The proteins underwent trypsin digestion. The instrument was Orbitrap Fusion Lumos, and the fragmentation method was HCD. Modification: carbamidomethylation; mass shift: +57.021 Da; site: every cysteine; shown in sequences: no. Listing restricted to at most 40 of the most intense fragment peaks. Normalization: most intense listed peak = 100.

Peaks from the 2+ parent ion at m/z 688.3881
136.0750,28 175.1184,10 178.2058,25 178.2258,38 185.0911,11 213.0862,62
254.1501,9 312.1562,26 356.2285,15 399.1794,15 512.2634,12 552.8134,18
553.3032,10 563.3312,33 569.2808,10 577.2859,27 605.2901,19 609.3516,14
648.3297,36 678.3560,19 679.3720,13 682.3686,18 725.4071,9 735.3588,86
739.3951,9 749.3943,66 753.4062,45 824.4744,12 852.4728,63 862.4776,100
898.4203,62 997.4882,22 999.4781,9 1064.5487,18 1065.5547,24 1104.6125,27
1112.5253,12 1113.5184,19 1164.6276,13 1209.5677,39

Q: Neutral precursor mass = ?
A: Applying (m/z − 1.00728) × 2 yields 1374.762 Da.

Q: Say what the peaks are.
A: y1 at 175.1184, y5 at 563.3312, y6 at 678.3560, y7 at 749.3943, y8 at 862.4776, y9 at 1104.6125, y9++ at 552.8134, y10++ at 609.3516, b3-H2O at 254.1501

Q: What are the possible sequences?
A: GTIK(+114.04)LADFGLAR
Est. probability: 99%
Other candidates: n/a

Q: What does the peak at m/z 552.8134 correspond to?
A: Peak m/z 552.8134 -> y9++: the last 9 residues (KLADFGLAR), charge 2+.